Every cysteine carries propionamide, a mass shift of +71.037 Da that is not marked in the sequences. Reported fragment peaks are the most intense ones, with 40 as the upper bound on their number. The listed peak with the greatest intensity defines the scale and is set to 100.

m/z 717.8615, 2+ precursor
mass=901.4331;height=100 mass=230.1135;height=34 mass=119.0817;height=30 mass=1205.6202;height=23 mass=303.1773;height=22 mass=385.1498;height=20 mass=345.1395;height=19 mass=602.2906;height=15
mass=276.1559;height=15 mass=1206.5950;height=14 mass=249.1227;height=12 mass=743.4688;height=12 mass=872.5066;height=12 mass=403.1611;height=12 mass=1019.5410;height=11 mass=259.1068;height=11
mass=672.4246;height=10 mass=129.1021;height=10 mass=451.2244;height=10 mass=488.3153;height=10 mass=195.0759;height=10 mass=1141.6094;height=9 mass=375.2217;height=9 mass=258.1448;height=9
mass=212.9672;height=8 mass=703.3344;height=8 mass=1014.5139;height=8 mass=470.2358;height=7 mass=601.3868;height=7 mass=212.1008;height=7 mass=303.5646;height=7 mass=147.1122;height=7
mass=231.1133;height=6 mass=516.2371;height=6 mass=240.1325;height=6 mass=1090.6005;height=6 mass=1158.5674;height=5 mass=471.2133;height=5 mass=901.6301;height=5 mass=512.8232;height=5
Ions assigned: 129.1021 y1-H2O | 147.1122 y1 | 212.1008 b2-H2O | 230.1135 b2 | 258.1448 y2-H2O | 276.1559 y2 | 345.1395 b3 | 375.2217 y3 | 488.3153 y4 | 601.3868 y5 | 672.4246 y6 | 743.4688 y7 | 872.5066 y8 | 1019.5410 y9 | 1090.6005 y10 | 1141.6094 y11-CH4SO | 1205.6202 y11
Call: TQDAM[Oxidation]EAALLVEK [99%]
Molecular formula: C60H103N15O23S | Calculated monoisotopic mass: 1433.7072 Da | Backbone bonds with an ion: 11 of 12 | Neutral mass: 1433.708 Da
Probable co-eluting peptide: EFGSLPTTPSDQR [z=2] - 303.1773 y2 | 602.2906 y5 | 703.3344 y6 | 901.4331 y8 | 1014.5139 y9 | 1158.5674 y11

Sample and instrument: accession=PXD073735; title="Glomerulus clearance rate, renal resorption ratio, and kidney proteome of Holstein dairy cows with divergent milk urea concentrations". Sample species: Bos taurus. Conditions of this sample: strain: German Holstein; material: kidney cortex and medulla; medium: total mixed ration, 15% crude protein. The enzyme used for digestion was trypsin. Acquisition instrument: Q Exactive HF.